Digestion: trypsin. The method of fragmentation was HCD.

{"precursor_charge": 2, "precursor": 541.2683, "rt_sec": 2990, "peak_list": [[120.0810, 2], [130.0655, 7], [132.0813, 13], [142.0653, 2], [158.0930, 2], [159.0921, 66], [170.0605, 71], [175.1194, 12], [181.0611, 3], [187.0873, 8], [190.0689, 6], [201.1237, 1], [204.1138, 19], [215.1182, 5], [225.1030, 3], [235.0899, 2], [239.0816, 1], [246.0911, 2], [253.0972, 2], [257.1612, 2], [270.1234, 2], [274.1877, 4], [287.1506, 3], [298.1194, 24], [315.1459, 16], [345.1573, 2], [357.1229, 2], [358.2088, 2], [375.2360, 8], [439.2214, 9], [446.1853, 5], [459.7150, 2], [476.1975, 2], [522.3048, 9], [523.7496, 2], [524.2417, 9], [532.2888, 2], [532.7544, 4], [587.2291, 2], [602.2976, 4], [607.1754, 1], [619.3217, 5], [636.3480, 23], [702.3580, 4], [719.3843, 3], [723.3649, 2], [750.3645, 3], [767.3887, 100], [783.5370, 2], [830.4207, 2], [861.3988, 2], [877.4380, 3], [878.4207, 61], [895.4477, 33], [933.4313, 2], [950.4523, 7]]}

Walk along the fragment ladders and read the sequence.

The 2+ precursor ion, m/z 541.2683, has neutral mass 1080.522 Da.

y-ion ladder, read starting at the C-terminus, from H2O plus a proton (19.018):
y1 175.1194: +156.1016 = R
y2 274.1877: +99.0683 = V
y3 375.2360: +101.0483 = T
y4 522.3048: +147.0688 = F
y5 636.3480: +114.0432 = N
y6 767.3887: +131.0407 = M
y7 895.4477: +128.0590 = Q
What is left from the last y ion to MH+: 186.08 = W

b series from the N-terminal end, starting value H+ (1.007):
b2 315.1459: +314.1386 = possibly Q + W (order not shown)
b3 446.1853: +131.0394 = M

The matched sequence, WQMNFTVR, has a theoretical mass of 1080.517 Da.

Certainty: 0.99
Peak labels: {"y1": 175.12, "y2": 274.19, "y3": 375.24, "y4": 522.30, "y5": 636.35, "y6": 767.39, "y7": 895.45, "b2": 315.15, "b3": 446.19, "y1-17": 158.09, "y2-17": 257.16, "y3-17": 358.21, "y5-17": 619.32, "y6-17": 750.36, "y7-18": 877.44, "y7-17": 878.42, "y7-18^2": 439.22, "b2-17": 298.12, "a2": 287.15, "p-17^2": 532.75, "internal-TV": 201.12, "internal-MN": 246.09, "F immonium": 120.08, "W immonium": 159.09}